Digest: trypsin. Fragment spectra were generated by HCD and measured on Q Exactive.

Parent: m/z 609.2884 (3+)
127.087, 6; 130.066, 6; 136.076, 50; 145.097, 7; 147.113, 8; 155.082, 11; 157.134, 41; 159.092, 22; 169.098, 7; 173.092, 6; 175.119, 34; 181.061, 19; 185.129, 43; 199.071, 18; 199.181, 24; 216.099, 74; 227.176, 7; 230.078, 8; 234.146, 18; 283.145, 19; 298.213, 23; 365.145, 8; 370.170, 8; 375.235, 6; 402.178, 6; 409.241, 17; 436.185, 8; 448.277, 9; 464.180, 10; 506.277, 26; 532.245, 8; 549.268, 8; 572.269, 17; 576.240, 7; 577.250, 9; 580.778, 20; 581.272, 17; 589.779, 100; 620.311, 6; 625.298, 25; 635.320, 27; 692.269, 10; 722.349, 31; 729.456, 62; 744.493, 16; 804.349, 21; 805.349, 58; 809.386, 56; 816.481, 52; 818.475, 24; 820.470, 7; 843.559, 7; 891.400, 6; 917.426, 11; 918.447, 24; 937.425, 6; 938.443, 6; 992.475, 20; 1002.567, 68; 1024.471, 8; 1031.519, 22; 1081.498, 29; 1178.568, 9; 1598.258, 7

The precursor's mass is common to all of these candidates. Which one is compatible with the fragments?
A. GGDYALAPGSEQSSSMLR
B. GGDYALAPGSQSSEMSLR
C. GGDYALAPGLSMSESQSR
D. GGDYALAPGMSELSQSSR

Option B.

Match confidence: very high
Labelled peaks: 136.08 = Y immonium; 175.12 = y1; 230.08 = b3; 370.17 = int. PGSQ; 375.24 = y3; 436.19 = a5; 464.18 = b5; 506.28 = y4; 532.25 = y10-H2O^2+; 580.78 = y11-H2O^2+; 589.78 = y11^2+; 625.30 = y12^2+; 635.32 = y5; 722.35 = y6; 809.39 = y7; 1024.47 = y9; 1081.50 = y10
Probable co-eluting peptide: SQWSPALTISK, 2+, precursor 609.33. Ions: 147.11 = y1; 216.10 = b2; 234.15 = y2; 402.18 = b3; 448.28 = y4; 729.46 = y7; 816.48 = y8; 1002.57 = y9